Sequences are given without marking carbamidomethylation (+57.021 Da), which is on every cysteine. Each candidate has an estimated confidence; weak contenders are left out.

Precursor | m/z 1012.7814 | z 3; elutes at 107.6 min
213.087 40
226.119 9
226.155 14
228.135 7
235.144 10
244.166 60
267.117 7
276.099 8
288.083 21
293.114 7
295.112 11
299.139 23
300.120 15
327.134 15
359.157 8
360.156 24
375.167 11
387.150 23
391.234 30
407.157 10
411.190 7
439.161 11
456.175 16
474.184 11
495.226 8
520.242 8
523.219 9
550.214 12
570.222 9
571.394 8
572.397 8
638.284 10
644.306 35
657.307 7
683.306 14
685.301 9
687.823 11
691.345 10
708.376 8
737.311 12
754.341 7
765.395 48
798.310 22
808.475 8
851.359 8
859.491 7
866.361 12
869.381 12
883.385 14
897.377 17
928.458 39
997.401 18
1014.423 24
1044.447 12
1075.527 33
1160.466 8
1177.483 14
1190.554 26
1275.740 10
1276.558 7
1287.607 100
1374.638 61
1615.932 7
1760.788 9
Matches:
- YYENLAEMYVGDDVSPDFYGW(+31.99)VFPK	fairly confident
Mods: dioxidation on W21 | Elemental formula: C143H190N28O44S | Intensity explained: 83% | Cleavages seen: 18 of 24 | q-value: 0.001 | From protein: Geranylgeranyl diphosphate reductase, chloroplastic (CHLRE_01g050950v5, A8HNE8) | Location: 268-292 | Precursor neutral mass: 3035.322 Da | Order not shown by the fragments: G11-V14, W21-V22, P24-K25
Fragment matches:
m/z 244.166: y2
m/z 391.234: y3
m/z 708.376: y5
m/z 765.395: y6
m/z 928.458: y7
m/z 1075.527: y8
m/z 1190.554: y9
m/z 1287.607: y10
m/z 644.306: y10^2
m/z 1374.638: y11
m/z 687.823: y11^2
m/z 1760.788: y15
m/z 327.134: b2
m/z 456.175: b3
m/z 570.222: b4
m/z 683.306: b5
m/z 754.341: b6
m/z 883.385: b7
m/z 1014.423: b8
m/z 1177.483: b9
m/z 1276.558: b10
m/z 226.155: y2-H2O
m/z 691.345: y5-NH3
m/z 737.311: b6-NH3
m/z 866.361: b7-NH3
m/z 997.401: b8-NH3
m/z 1160.466: b9-NH3
m/z 299.139: a2
m/z 213.087: internal PD
m/z 228.135: internal NL
m/z 267.117: internal MY-CO
m/z 276.099: internal GW(+31.99)
m/z 288.083: internal GDD
m/z 293.114: internal YE
m/z 295.112: internal MY
m/z 300.120: internal SPD
m/z 360.156: internal PDF
m/z 375.167: internal GW(+31.99)V
m/z 387.150: internal VGDD
m/z 407.157: internal YEN
m/z 439.161: internal YGW(+31.99)
m/z 520.242: internal YENL
m/z 523.219: internal EMYV
m/z 798.310: internal PDFYGW(+31.99)

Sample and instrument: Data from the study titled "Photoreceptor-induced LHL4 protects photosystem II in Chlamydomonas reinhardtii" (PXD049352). Sample: Chlamydomonas reinhardtii. The proteins had been digested by trypsin. Instrument of acquisition: Orbitrap Exploris 480.